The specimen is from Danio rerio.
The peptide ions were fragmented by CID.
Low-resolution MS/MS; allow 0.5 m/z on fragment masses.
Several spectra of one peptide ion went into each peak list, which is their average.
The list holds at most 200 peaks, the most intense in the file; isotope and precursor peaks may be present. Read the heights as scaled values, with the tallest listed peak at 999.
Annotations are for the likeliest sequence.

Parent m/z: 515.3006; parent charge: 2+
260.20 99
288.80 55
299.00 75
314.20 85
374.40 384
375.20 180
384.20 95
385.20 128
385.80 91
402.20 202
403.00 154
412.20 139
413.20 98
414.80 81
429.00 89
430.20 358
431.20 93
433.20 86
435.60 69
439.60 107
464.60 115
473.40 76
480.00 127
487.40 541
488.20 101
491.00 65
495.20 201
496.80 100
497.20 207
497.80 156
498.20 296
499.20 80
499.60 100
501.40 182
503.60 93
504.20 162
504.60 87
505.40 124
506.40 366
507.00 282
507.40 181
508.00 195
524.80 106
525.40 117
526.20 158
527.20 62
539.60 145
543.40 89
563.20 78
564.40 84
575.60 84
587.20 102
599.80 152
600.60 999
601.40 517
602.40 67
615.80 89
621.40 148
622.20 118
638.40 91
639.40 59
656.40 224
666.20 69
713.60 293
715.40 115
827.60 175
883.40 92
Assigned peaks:
600.60  y5+
487.40  y4+
601.40  y5+ isotope
374.40  y3+
506.40  p-H2O++
430.20  b4+
713.60  y6+
656.40  b6+
827.60  y7+
412.20  b4-H2O+
488.20  y4+ isotope
260.20  y2+
431.20  b4+ isotope
638.40  b6-H2O+
543.40  b5+
Candidates:
* DSNILLNLK, 0.99
Modified residues: none
Calculated monoisotopic mass: 1028.5866 Da
Backbone bonds with an ion: 6 of 8
Stretches of unproven order: D1-S2, L8-K9